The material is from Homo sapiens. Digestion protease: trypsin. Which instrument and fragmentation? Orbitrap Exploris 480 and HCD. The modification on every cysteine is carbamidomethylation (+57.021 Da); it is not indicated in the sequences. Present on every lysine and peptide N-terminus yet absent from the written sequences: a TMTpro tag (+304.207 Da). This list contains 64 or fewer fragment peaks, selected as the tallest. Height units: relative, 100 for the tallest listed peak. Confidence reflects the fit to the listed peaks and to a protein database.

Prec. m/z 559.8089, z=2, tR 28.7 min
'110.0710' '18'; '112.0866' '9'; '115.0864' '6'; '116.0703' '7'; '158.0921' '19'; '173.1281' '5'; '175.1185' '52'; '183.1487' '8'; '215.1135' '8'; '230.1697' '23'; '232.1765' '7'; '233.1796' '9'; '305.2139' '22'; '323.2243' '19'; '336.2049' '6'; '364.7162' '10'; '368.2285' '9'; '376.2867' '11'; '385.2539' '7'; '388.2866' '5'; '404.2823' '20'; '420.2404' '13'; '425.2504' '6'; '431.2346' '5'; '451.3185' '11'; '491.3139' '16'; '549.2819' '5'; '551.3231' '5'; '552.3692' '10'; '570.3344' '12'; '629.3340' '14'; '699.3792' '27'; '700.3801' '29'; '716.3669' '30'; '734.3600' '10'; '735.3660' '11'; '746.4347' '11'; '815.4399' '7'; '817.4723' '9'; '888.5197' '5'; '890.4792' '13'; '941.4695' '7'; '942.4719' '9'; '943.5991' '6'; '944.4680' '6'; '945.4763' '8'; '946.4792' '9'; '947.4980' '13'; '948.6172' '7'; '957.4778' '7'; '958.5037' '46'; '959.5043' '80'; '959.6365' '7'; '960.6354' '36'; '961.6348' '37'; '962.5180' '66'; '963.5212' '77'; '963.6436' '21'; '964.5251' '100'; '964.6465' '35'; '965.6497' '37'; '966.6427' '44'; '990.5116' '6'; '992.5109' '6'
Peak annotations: 175.1185 [y1] | 385.2539 [y3] | 570.3344 [y5] | 699.3792 [y6] | 420.2404 [b1] | 549.2819 [b2] | 734.3600 [b4] | 158.0921 [y1-NH3] | 368.2285 [y3-NH3] | 425.2504 [y4-NH3] | 112.0866 [imm(R-NH3)] | 305.2139 [tag ion]
Likeliest peptide: DEQGPIR (leaning)
Neutral mass: 1117.603 Da